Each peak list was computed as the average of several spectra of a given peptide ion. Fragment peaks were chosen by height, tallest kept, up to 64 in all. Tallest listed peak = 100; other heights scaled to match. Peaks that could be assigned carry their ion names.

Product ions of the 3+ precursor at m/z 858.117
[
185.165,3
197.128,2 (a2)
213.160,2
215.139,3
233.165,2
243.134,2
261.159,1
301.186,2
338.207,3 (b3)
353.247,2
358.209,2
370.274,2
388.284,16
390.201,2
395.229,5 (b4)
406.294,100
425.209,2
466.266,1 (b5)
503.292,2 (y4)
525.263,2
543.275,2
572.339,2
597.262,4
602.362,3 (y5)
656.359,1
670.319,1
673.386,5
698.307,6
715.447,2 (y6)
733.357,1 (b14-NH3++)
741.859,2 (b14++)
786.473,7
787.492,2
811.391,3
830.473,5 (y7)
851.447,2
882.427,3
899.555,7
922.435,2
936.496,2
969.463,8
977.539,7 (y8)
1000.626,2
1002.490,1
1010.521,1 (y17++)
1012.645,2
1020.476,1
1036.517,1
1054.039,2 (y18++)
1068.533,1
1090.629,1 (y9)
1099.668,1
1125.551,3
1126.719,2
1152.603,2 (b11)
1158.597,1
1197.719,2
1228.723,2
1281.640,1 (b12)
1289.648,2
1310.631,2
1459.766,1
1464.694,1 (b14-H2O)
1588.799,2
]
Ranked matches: {"Q[Gln->pyro-Glu]LLGASSDRLQENSLFDIVNTIR": "99%"}
Formula: C111H182N32O38
Calculated monoisotopic mass: 2571.3293 Da
Backbone bonds with an ion: 12 of 22
Protein: Protease 4 (sppA, P08395)
Position in protein: 83-105
Protein's organism: Escherichia coli

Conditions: Source organism: Escherichia coli. The spectra were recorded with HCD fragmentation.